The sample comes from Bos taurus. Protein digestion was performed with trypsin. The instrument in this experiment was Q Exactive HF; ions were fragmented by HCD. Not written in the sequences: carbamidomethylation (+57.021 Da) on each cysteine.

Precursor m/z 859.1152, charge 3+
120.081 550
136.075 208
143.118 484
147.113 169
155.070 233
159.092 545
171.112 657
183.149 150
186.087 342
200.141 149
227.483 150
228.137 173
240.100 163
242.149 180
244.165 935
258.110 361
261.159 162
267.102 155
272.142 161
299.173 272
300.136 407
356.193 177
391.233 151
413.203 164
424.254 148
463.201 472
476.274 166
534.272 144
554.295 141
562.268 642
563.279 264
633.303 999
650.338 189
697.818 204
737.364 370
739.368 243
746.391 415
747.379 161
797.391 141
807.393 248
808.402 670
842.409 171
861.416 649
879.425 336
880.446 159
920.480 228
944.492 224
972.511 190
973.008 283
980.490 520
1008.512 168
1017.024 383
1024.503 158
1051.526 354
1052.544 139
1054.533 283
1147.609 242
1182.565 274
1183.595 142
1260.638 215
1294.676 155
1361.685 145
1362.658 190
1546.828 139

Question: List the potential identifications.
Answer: AVANLYGPLMALTHVVQQDYFPK, 99%

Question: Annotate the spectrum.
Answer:
  120.08 Imm-F
  136.08 Imm-Y
  143.12 a2
  147.11 y1
  171.11 b2
  242.15 b3
  244.17 y2
  299.17 internal-ANL
  356.19 b4
  391.23 y3
  554.30 y4
  797.39 y6
  972.51 y17++
  973.01 y17++ isotope
  1024.50 y8
  1260.64 y10
  1361.69 y11

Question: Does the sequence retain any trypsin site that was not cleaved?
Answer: No missed sites.

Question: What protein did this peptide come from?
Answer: Ran GTPase-activating protein 1 (RANGAP1, A0A3Q1NF03), residues 561 to 583.

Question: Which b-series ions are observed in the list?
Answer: b2, b3 and b4.